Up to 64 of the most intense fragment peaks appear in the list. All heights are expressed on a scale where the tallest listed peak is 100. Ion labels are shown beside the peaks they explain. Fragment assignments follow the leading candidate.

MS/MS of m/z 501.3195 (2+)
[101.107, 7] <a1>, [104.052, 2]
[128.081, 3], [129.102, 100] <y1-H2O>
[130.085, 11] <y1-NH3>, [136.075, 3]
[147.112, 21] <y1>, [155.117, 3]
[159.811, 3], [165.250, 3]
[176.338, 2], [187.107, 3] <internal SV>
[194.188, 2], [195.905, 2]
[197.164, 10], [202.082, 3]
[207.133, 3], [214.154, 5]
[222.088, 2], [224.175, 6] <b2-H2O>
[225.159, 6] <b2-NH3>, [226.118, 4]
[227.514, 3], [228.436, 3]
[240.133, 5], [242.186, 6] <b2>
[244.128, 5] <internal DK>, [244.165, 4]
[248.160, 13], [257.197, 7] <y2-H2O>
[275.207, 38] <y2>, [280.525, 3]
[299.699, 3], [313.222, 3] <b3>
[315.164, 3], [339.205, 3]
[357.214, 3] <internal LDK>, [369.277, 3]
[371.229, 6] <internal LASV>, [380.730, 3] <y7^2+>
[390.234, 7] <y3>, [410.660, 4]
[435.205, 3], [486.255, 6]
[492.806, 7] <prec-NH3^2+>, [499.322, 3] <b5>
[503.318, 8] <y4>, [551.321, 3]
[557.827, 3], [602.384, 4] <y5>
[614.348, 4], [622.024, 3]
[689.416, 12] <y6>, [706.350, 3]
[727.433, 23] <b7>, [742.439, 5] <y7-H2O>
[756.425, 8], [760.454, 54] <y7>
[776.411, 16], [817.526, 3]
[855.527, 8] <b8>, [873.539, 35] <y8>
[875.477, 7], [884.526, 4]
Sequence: KLASVLDKK
ID confidence: 0.99
Precursor mass error: -3.6 ppm
Backbone bonds with an ion: 8 of 8
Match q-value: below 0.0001
Protein match: GAF domain-containing protein (Fjoh_4927, A5FA41)
Species: Flavobacterium johnsoniae

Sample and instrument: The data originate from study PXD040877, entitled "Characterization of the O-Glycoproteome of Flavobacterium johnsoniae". In terms of species, the sample is from Flavobacterium johnsoniae UW101. Sample details: strain: UW101; extract: SDS-PAGE gel bands, trypsin digest. Digestion was done with trypsin. The instrument in this experiment was Orbitrap Fusion Lumos.